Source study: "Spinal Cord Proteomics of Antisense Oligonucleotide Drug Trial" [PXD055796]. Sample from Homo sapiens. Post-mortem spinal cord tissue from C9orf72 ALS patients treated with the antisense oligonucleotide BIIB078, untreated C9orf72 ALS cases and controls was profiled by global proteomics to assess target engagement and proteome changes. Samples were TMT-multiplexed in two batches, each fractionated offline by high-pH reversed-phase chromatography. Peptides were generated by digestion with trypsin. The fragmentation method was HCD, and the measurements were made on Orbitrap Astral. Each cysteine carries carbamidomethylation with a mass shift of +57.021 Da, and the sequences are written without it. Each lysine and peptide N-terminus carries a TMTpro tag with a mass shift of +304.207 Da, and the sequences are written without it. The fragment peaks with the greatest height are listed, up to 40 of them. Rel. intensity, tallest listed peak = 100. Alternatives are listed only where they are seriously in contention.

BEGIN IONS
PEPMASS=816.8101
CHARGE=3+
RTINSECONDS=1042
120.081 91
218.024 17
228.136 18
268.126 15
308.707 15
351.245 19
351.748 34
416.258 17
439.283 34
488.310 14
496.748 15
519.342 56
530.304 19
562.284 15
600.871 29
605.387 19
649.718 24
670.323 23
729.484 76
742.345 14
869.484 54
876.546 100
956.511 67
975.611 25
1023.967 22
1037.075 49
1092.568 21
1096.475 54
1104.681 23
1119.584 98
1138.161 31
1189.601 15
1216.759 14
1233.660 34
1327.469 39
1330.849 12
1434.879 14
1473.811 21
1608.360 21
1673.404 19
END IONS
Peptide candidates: {"TIPLFVQLLYSPIENIQR": "99%"}
Chemical formula: C109[13C]7H187N25[15N]2O30; Mass error: -1.1 ppm; Matched intensity: 49%; Species: Homo sapiens; Precursor neutral mass: 2447.408 Da; Residues whose order the peaks leave open: T1-I2, P3-L4, Q7-L8, P12-E14, I16-R18
Identified fragments: 416.258: y3 | 530.304: y4 | 869.484: y7 | 956.511: y8 | 1119.584: y9 | 1473.811: y12 | 519.342: b2 | 729.484: b4 | 876.546: b5 | 975.611: b6 | 1216.759: b8 | 120.081: immonium F